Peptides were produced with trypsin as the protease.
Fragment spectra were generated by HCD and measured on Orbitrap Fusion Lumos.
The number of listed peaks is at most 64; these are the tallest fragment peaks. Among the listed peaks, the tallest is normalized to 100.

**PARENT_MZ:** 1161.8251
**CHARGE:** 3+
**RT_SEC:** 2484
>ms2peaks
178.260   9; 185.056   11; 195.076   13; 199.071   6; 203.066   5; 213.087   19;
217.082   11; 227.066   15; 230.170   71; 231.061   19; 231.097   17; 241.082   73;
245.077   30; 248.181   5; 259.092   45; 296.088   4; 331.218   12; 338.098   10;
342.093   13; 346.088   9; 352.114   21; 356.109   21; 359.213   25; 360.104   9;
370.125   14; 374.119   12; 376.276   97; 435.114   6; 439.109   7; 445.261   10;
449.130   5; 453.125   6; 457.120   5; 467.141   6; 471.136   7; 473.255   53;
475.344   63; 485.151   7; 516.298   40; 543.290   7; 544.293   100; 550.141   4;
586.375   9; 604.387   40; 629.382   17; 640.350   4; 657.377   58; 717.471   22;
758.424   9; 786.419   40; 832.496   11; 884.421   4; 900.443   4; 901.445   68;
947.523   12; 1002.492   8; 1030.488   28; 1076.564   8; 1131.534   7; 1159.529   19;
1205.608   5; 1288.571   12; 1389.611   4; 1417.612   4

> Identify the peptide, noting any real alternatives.
* (tmt)-ENAIEDEEEEEEEDDDEEEDDLEVK(tmt) (confidence 99%)

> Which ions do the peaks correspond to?
203.066 [internal DD-CO], 217.082 [internal ED-CO], 227.066 [internal ED-H2O], 230.170 [tag ion], 231.061 [internal DD], 231.097 [internal EE-CO], 241.082 [internal EE-H2O], 245.077 [internal ED], 259.092 [internal EE], 331.218 [a1], 342.093 [internal EDD-H2O], 346.088 [internal DDD], 356.109 [internal EDE-H2O], 359.213 [b1], 360.104 [internal EDD], 374.119 [internal EDE], 376.276 [y1], 445.261 [a2], 473.255 [b2], 475.344 [y2], 516.298 [a3], 544.293 [b3], 586.375 [y3-H2O], 604.387 [y3], 629.382 [a4], 640.350 [b4-NH3], 657.377 [b4], 717.471 [y4], 758.424 [a5], 786.419 [b5], 832.496 [y5], 884.421 [b6-NH3], 901.445 [b6], 947.523 [y6], 1002.492 [a7], 1030.488 [b7], 1076.564 [y7], 1131.534 [a8], 1159.529 [b8], 1205.608 [y8], 1288.571 [b9], 1389.611 [a10], 1417.612 [b10]